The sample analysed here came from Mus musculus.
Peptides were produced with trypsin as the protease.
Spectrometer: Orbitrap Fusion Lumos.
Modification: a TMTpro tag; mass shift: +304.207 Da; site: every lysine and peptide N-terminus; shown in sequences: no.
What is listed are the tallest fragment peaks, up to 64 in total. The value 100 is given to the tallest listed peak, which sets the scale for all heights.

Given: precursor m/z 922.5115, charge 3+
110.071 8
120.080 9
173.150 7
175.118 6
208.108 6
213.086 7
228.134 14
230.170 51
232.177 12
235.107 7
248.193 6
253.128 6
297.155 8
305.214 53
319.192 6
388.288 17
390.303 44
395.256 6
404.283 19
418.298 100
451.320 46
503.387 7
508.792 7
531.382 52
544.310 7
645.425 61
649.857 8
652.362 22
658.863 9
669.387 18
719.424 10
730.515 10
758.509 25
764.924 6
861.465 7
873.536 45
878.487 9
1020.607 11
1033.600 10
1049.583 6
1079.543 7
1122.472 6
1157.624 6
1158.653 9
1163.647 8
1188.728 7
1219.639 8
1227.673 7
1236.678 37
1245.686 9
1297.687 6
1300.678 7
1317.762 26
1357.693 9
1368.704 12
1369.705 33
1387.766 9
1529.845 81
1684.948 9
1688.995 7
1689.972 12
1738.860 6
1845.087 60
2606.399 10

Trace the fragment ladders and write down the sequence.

Converting the precursor at m/z 922.5115 (3+) to neutral mass gives 2764.513 Da.

In the y series, reading runs from the C-terminus and begins at water plus a proton (19.018):
y1 451.320: +432.302 = K(+304.21)
y ion 669.387: +218.067 = a gap, perhaps A + M(+15.99), or M + S
y ion 1188.728: +519.341 = a gap, perhaps K(+304.21) + S
y ion 1317.762: +129.034 = E
y ion 1529.845: +212.083 = a gap, perhaps D + P
The gap from the last y ion to the whole peptide (MH+) is 1235.67, which corresponds to an open gap

b series read N-terminus first; origin at a proton (1.007):
b1 418.298: +417.291 = L/I with the terminal +304.21
b2 531.382: +113.084 = L/I
b3 645.425: +114.043 = N
b4 758.509: +113.084 = L/I
b5 873.536: +115.027 = D
b6 1020.607: +147.071 = F
b8 1236.678: +216.071 = a gap, perhaps D + T, or E + S

Reading, N- to C-terminus: LLNLDF{216.071}{212.083}E{519.341}{218.067}K (unresolved stretches are given as masses). L is written for L/I.

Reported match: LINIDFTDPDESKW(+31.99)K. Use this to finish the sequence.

216.071 Da is TD, whose residues add up to 216.075.
212.083 Da is PD, whose residues add up to 212.080.
519.341 Da is SK(+304.21), whose residues add up to 519.334.
218.067 Da is W(+31.99), whose residues add up to 218.069.
The peptide's calculated mass is 2764.510 Da.

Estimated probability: 0.90
Matched peaks:
  120.08 immonium F
  213.09 int(DP)
  228.13 int(IN)
  305.21 whole tag
  390.30 a1
  418.30 b1
  451.32 y1
  503.39 a2
  531.38 b2
  645.43 b3
  652.36 y2-NH3
  669.39 y2
  730.52 a4
  758.51 b4
  861.47 int(PDESK)
  873.54 b5
  1020.61 b6
  1188.73 y4
  1236.68 b8
  1317.76 y5
  1529.85 y7